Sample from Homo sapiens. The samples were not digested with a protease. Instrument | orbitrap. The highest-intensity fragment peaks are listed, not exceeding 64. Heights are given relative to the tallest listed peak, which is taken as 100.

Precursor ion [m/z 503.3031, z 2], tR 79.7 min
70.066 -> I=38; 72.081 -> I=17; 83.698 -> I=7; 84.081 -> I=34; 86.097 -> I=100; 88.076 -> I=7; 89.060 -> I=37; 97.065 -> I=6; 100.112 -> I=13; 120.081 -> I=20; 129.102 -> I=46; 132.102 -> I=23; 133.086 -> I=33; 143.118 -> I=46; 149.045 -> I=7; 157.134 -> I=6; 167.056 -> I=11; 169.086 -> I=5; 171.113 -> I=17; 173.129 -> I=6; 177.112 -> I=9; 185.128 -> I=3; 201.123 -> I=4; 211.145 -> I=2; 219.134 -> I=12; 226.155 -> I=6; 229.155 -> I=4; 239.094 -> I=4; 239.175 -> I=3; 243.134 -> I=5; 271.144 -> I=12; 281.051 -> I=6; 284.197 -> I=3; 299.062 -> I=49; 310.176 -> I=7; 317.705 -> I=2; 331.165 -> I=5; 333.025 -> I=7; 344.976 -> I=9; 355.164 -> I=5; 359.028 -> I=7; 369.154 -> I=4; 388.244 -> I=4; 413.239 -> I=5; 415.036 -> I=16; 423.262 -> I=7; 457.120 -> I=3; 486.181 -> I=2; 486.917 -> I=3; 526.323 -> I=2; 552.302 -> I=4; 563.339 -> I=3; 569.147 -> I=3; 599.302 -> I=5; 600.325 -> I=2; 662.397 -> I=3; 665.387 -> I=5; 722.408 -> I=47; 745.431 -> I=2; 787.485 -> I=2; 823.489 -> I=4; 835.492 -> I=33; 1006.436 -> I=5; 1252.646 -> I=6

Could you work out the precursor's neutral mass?
The neutral mass is 1004.592 Da, from (m/z − 1.00728) × 2.

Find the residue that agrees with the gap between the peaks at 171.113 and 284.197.
A difference of 113.084 is observed; it matches leucine or isoleucine (L/I), residue mass 113.084.

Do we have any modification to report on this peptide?
No reportable modification.

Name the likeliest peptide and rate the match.
GLLGLELYK
Chance of being right: 99%
Not ruled out: none close

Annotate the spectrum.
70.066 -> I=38 [?]; 72.081 -> I=17 [?]; 83.698 -> I=7 [?]; 84.081 -> I=34 [imm(K-NH3)]; 86.097 -> I=100 [imm(L/I)]; 88.076 -> I=7 [?]; 89.060 -> I=37 [?]; 97.065 -> I=6 [?]; 100.112 -> I=13 [?]; 120.081 -> I=20 [?]; 129.102 -> I=46 [y1-H2O]; 132.102 -> I=23 [?]; 133.086 -> I=33 [?]; 143.118 -> I=46 [a2]; 149.045 -> I=7 [?]; 157.134 -> I=6 [?]; 167.056 -> I=11 [?]; 169.086 -> I=5 [?]; 171.113 -> I=17 [b2]; 173.129 -> I=6 [?]; 177.112 -> I=9 [?]; 185.128 -> I=3 [?]; 201.123 -> I=4 [?]; 211.145 -> I=2 [?]; 219.134 -> I=12 [?]; 226.155 -> I=6 [?]; 229.155 -> I=4 [?]; 239.094 -> I=4 [?]; 239.175 -> I=3 [?]; 243.134 -> I=5 [?]; 271.144 -> I=12 [?]; 281.051 -> I=6 [?]; 284.197 -> I=3 [b3]; 299.062 -> I=49 [?]; 310.176 -> I=7 [y2]; 317.705 -> I=2 [?]; 331.165 -> I=5 [?]; 333.025 -> I=7 [?]; 344.976 -> I=9 [?]; 355.164 -> I=5 [?]; 359.028 -> I=7 [?]; 369.154 -> I=4 [?]; 388.244 -> I=4 [?]; 413.239 -> I=5 [internal-LGLE]; 415.036 -> I=16 [?]; 423.262 -> I=7 [y3]; 457.120 -> I=3 [?]; 486.181 -> I=2 [?]; 486.917 -> I=3 [?]; 526.323 -> I=2 [?]; 552.302 -> I=4 [y4]; 563.339 -> I=3 [?]; 569.147 -> I=3 [?]; 599.302 -> I=5 [?]; 600.325 -> I=2 [?]; 662.397 -> I=3 [?]; 665.387 -> I=5 [y5]; 722.408 -> I=47 [y6]; 745.431 -> I=2 [?]; 787.485 -> I=2 [?]; 823.489 -> I=4 [?]; 835.492 -> I=33 [y7]; 1006.436 -> I=5 [?]; 1252.646 -> I=6 [?]

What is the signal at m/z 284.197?
m/z 284.197: b3, the first 3 residues (GLL), charge 1+.

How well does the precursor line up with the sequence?
Computed m/z 503.3026, giving +1.0 ppm error.

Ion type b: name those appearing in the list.
b2 and b3.

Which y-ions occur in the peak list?
y2, y3, y4, y5, y6 and y7.